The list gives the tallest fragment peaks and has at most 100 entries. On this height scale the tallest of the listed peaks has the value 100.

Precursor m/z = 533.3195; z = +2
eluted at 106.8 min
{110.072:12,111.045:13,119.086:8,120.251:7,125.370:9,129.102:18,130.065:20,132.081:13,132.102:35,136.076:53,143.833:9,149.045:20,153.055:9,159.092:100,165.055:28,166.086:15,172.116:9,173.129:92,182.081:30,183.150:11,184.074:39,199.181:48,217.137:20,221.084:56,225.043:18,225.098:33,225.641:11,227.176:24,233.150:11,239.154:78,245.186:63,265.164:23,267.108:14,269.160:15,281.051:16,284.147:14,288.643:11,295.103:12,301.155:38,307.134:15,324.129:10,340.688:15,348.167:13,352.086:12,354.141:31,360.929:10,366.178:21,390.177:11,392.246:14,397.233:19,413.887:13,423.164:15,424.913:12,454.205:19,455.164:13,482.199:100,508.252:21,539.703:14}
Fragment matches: [(132.102, "y1+ +L"), (245.186, "y2+ +L"), (225.098, "b2+ +SH"), (354.141, "b3+ +E"), (482.199, "b4+ +Q"), (227.176, "y2-H2O+"), (454.205, "a4+"), (110.072, "imm H")]
Assignment: SHEQIILLL - favoured, 80%; alternatively SHQEILILL - outside chance, 10%
Another sequence also explains some of the peaks.
Neutral mass: 1064.624 Da

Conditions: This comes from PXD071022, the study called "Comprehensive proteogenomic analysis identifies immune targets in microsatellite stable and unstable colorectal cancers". In terms of species, the sample is from Homo sapiens. Sample conditions: material: primary tumor tissue (colon); clinical group: colorectal adenocarcinoma; extract: HLA class I peptides (W6/32 immunoprecipitation). The peptides went into the measurement without being digested by a protease. Measured on Orbitrap Ascend.